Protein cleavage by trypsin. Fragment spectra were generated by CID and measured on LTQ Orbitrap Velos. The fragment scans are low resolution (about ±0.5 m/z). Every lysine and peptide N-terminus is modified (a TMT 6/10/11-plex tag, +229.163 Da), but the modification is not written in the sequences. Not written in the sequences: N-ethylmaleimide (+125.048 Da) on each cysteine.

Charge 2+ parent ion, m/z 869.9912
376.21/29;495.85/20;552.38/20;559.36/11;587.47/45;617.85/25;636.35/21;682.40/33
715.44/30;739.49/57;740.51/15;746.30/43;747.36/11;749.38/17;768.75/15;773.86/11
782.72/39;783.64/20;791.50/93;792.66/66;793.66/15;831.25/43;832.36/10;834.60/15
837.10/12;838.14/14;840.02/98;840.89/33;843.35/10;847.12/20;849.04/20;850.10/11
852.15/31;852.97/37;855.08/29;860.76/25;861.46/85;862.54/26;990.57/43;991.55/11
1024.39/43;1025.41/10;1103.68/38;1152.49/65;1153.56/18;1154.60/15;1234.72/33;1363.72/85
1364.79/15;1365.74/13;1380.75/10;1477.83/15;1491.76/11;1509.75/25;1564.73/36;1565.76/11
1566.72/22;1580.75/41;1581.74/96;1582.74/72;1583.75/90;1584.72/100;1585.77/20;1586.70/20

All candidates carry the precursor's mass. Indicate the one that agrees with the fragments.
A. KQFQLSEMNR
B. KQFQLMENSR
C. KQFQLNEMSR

Option B. Compare the matched b and y ions: 12 for A, 19 for B and 14 for C.

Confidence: 99%
What each peak is: 376.21 = y3, 552.38 = b5^2, 559.36 = a1, 587.47 = b1, 617.85 = b6^2, 636.35 = y5, 682.40 = b7^2, 715.44 = b2, 739.49 = b8^2, 749.38 = y6, 834.60 = a3, 860.76 = precursor-H2O^2, 862.54 = b3, 990.57 = b4, 991.55 = b4 isotope, 1024.39 = y8, 1025.41 = y8 isotope, 1103.68 = b5, 1152.49 = y9, 1153.56 = y9 isotope, 1234.72 = b6, 1363.72 = b7, 1364.79 = b7 isotope, 1477.83 = b8, 1564.73 = b9, 1565.76 = b9 isotope